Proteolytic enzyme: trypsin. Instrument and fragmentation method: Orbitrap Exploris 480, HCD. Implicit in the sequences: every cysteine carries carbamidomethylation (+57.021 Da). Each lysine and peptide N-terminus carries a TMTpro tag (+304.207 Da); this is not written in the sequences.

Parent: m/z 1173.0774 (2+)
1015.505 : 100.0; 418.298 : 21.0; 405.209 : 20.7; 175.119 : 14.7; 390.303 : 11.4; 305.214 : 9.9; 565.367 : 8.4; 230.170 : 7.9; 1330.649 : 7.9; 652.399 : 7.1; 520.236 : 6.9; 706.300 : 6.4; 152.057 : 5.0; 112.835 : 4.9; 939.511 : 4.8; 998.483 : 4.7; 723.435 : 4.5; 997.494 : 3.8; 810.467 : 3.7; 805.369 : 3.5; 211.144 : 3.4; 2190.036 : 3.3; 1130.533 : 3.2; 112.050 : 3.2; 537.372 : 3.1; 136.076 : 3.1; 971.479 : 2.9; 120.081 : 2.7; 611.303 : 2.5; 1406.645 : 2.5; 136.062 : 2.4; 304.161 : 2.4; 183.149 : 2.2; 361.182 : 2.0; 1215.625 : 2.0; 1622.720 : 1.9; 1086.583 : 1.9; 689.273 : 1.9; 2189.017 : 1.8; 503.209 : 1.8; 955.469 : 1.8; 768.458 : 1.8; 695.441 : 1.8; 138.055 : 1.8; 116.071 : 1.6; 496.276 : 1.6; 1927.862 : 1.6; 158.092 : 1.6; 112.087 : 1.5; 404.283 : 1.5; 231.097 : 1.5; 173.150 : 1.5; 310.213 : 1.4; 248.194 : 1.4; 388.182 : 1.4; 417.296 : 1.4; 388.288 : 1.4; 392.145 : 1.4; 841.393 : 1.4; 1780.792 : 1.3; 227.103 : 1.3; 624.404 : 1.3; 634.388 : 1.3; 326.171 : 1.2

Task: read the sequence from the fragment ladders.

The precursor m/z of 1173.0774 at charge 2+ translates to a neutral mass of 2344.140 Da.

y ions, from the C-terminus, starting at water plus a proton (19.018):
y1 175.119: +156.101 = R
y2 304.161: +129.042 = E
y3 405.209: +101.048 = T
y4 520.236: +115.027 = D
y? 706.300: +186.064 = a gap (could be W, or A + D, or E + G, in either order)
y? 805.369: +99.069 = V
y? 1015.505: +210.136 = a gap (could be L/I + P, in either order)
y? 1130.533: +115.028 = D
y? 1406.645: +276.112 = a gap (could be E + F, in either order)
y? 1622.720: +216.075 = a gap (could be D + T, or E + S, in either order)
y? 1780.792: +158.072 = a gap (could be A + S, or G + T, in either order)
y? 1927.862: +147.070 = F
End of the y ladder to MH+: 417.29 = L/I with the terminal +304.21

b series read N-terminus first; origin at a proton (1.007):
b1 418.298: +417.291 = L/I with the terminal +304.21
b2 565.367: +147.069 = F
b3 652.399: +87.032 = S
b4 723.435: +71.036 = A
b5 810.467: +87.032 = S
b6 939.511: +129.044 = E
b7 1086.583: +147.072 = F
b8 1215.625: +129.042 = E
b9 1330.649: +115.024 = D

These singly charged ions give only part of the sequence: LFSASEFED[210.136]V[186.064]DTER. Read L as L or I.

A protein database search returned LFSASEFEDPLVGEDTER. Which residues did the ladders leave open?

210.136 Da is PL, whose residues add up to 210.137.
186.064 Da is GE, whose residues add up to 186.064.
Total: 2344.140 Da calculated, 2344.140 Da from the precursor.

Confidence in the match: secure, 99%
Annotation: 175.119 is y1+, 304.161 is y2+, 405.209 is y3+, 520.236 is y4+, 706.300 is y6+, 805.369 is y7+, 1015.505 is y9+, 1130.533 is y10+, 1406.645 is y12+, 1622.720 is y14+, 1780.792 is y16+, 1927.862 is y17+, 418.298 is b1+, 565.367 is b2+, 652.399 is b3+, 723.435 is b4+, 810.467 is b5+, 939.511 is b6+, 1086.583 is b7+, 1215.625 is b8+, 1330.649 is b9+, 158.092 is y1-NH3+, 388.182 is y3-NH3+, 503.209 is y4-NH3+, 689.273 is y6-NH3+, 997.494 is y9-H2O+, 998.483 is y9-NH3+, 634.388 is b3-H2O+, 390.303 is a1+, 537.372 is a2+, 624.404 is a3+, 695.441 is a4+, 183.149 is int(PL-CO), 211.144 is int(PL), 231.097 is int(TE), 310.213 is int(PLV), 326.171 is int(DPL), 392.145 is int(FED), 496.276 is int(PLVGE), 611.303 is int(PLVGED), 112.087 is imm. R-NH3, 120.081 is imm. F, 305.214 is tag ion